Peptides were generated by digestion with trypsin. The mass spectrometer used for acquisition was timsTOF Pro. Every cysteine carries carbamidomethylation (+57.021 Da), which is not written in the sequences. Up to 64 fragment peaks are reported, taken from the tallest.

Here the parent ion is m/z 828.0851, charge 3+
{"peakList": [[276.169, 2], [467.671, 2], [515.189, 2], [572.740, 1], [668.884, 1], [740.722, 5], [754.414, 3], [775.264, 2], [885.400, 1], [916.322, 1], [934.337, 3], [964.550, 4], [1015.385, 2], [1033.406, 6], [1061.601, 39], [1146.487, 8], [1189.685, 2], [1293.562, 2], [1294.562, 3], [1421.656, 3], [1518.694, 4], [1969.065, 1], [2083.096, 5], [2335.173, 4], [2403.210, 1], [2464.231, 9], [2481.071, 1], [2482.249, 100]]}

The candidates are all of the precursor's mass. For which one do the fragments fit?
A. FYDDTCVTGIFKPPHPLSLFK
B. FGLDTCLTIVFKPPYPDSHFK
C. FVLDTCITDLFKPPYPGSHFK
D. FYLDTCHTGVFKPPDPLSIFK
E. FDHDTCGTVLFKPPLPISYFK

Candidate E. Series b and y, matched ions: 1 for A, 1 for B, 1 for C, 1 for D and 14 for E.

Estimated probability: 0.99
Peak identities:
| m/z | ion |
|---|---|
| 276.169 | y2-H2O+ |
| 467.671 | b8++ |
| 515.189 | b4+ |
| 668.884 | y11++ |
| 740.722 | y19+++ |
| 754.414 | y6+ |
| 916.322 | b8-H2O+ |
| 934.337 | b8+ |
| 964.550 | y8+ |
| 1015.385 | b9-H2O+ |
| 1033.406 | b9+ |
| 1061.601 | y9+ |
| 1146.487 | b10+ |
| 1293.562 | b11+ |
| 1421.656 | b12+ |
| 1518.694 | b13+ |
| 2083.096 | y18+ |
| 2335.173 | y20+ |
| 2482.249 | prec+ |